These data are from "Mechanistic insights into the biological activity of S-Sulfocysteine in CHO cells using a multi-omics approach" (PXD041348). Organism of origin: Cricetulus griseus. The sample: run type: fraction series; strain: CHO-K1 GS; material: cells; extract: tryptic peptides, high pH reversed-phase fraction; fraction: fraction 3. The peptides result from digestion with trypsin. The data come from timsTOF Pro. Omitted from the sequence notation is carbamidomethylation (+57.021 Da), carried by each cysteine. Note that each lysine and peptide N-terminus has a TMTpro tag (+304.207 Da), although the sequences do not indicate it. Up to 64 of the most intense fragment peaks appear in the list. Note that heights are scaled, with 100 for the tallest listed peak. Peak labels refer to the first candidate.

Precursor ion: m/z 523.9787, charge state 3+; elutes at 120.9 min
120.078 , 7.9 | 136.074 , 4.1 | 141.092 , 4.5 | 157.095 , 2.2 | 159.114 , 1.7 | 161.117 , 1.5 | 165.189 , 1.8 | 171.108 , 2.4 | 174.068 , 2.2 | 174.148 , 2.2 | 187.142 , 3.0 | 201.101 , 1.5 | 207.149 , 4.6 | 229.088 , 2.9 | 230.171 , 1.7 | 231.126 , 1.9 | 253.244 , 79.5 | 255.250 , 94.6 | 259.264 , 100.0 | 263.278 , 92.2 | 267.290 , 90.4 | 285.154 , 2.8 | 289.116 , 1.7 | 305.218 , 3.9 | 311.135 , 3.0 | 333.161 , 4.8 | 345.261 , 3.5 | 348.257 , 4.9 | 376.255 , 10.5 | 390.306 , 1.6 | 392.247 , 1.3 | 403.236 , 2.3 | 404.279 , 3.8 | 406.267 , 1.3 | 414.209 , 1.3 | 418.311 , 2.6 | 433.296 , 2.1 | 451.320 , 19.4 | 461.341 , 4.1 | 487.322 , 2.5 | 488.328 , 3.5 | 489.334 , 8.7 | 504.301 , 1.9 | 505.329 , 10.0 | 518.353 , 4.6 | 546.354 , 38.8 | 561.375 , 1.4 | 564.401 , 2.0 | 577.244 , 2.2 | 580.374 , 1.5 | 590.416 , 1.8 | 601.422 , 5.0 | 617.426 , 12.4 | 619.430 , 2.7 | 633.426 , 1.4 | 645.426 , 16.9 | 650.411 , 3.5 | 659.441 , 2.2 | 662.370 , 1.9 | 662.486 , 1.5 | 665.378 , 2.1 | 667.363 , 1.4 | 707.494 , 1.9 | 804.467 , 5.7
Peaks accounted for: 348.257 [a1], 376.255 [b1], 451.320 [y1], 461.341 [a2], 489.334 [b2], 518.353 [a3], 546.354 [b3], 564.401 [y2], 617.426 [a4], 645.426 [b4]
Top candidate: ALGVMDDLK
Conf.: 0.98
Mods: only the fixed ones
Calculated mass: 1568.9093 Da
Bonds covered: 6 of 8
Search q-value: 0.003
Measured neutral mass: 1568.914 Da
Residues whose order the peaks leave open: M5-D7